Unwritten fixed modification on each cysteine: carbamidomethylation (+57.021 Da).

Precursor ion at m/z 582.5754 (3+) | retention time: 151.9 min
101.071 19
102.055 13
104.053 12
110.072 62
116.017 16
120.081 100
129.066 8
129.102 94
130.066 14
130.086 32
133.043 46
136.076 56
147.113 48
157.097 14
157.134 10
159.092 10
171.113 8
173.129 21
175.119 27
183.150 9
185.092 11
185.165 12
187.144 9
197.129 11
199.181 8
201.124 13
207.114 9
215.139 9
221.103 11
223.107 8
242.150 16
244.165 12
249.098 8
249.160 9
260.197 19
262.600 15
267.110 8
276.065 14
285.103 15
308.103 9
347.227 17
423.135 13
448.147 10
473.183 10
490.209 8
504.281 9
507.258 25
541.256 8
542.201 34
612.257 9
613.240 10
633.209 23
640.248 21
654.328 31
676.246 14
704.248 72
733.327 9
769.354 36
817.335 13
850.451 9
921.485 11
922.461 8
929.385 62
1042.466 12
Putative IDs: {"HM[Oxidation]STCALCDFCSLK": "99%"}
Modified residues: oxidation on M2
Precursor error: +0.1 ppm
Intensity explained: 63%
Bonds covered: 11 of 13
From protein: Acrosin-binding protein (ACRBP, Q8NEB7)
Protein positions: 368-381
Species: Homo sapiens
Precursor neutral mass: 1744.704 Da
Residues whose order the peaks leave open: H1-M2, S3-T4
Fragment ions: 120.081: immonium F, 129.102: y1-H2O, 704.248: b6, 929.385: y7, 110.072: immonium H, 147.113: y1, 133.043: immonium C(cam), 769.354: y6, 130.086: y1-NH3, 654.328: y5, 507.258: y4, 633.209: b5, 173.129: internal SL-CO, 640.248: b6-CH4SO, 260.197: y2, 347.227: y3, 285.103: b2, 276.065: internal CD, 817.335: b7, 201.124: internal SL, 423.135: internal CDF, 1042.466: y8, 104.053: immonium M, 221.103: b2-CH4SO, 473.183: b4, 308.103: b5-H2O++

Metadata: Organism of origin: Homo sapiens. The sample: material: ejaculated spermatozoa. Digestion protease: trypsin. The experiment used HCD for fragmentation.